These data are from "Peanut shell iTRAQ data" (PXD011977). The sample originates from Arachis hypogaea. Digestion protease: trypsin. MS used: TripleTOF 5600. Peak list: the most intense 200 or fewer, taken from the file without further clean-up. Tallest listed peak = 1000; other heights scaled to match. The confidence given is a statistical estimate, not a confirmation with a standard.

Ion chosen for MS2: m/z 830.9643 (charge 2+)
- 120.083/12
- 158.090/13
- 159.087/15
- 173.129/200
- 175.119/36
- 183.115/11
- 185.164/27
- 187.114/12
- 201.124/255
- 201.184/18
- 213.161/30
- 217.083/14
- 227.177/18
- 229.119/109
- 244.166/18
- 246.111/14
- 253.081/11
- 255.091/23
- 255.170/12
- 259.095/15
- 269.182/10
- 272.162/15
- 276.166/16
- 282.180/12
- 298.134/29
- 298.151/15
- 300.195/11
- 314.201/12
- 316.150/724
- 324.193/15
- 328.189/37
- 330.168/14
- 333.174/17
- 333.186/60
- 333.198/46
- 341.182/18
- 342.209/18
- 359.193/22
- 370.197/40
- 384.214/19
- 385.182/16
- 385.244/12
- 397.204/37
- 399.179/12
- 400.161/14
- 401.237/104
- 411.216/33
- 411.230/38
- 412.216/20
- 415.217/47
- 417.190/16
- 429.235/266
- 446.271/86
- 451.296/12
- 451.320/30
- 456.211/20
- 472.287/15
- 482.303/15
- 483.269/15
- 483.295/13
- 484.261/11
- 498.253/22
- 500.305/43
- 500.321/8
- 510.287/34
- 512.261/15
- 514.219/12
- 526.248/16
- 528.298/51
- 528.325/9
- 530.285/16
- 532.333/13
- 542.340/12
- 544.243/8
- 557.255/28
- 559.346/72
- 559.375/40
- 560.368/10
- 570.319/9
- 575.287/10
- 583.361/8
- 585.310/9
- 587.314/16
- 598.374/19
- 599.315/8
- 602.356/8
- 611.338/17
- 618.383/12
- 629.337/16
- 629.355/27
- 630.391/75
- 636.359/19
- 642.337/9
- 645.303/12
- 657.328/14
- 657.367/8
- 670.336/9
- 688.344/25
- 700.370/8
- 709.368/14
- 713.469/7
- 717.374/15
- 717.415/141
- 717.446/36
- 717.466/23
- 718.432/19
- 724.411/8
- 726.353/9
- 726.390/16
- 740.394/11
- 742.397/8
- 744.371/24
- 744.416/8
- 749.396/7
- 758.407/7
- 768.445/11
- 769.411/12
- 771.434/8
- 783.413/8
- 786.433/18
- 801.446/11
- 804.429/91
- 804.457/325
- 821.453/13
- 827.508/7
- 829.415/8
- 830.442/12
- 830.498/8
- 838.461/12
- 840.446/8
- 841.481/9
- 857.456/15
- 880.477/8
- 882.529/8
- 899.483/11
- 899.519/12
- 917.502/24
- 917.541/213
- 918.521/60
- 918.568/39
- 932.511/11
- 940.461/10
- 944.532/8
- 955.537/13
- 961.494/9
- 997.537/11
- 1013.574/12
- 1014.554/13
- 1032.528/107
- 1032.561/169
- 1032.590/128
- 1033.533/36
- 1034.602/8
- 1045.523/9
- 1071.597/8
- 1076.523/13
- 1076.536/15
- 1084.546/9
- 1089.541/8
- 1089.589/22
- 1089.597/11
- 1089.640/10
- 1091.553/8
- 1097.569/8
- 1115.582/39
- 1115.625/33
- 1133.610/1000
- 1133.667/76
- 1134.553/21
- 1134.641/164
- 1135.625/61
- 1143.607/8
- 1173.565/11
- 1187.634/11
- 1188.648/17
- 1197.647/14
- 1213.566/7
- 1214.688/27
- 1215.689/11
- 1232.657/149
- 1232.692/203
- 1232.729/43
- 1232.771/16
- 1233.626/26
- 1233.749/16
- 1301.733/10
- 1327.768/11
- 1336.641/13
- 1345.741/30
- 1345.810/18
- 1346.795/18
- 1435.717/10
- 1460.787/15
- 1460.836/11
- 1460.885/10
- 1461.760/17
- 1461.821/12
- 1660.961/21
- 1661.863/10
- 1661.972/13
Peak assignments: 175.119 y1 | 276.166 y2 | 333.186 y3 | 446.271 y4 | 559.346 y5 | 630.391 y6 | 717.415 y7 | 804.457 y8 | 917.541 y9 | 1032.561 y10 | 1133.610 y11 | 1232.692 y12 | 1345.741 y13 | 1460.787 y14 | 201.124 b2 | 316.150 b3 | 429.235 b4 | 528.298 b5 | 629.355 b6 | 744.371 b7 | 857.456 b8 | 158.090 y1-NH3 | 786.433 y8-H2O | 899.519 y9-H2O | 1014.554 y10-H2O | 1115.625 y11-H2O | 1214.688 y12-H2O | 1327.768 y13-H2O | 183.115 b2-H2O | 298.134 b3-H2O | 411.230 b4-H2O | 510.287 b5-H2O | 611.338 b6-H2O | 726.353 b7-H2O | 1084.546 b11-H2O | 1197.647 b12-H2O | 173.129 a2 | 401.237 a4 | 500.305 a5 | 185.164 int(LV-CO) | 213.161 int(LV) | 217.083 int(TD) | 227.177 int(LL) | 229.119 int(LD) | 272.162 int(SAL) | 330.168 int(TDL) | 359.193 int(LSSA) | 385.244 int(SALL) | 1215.689 y12-H2O isotope
Likeliest peptide: SLDLVTDLSSALLGTR
ID confidence: 99%
Modified residues: none | Calculated mass: 1659.9043 Da | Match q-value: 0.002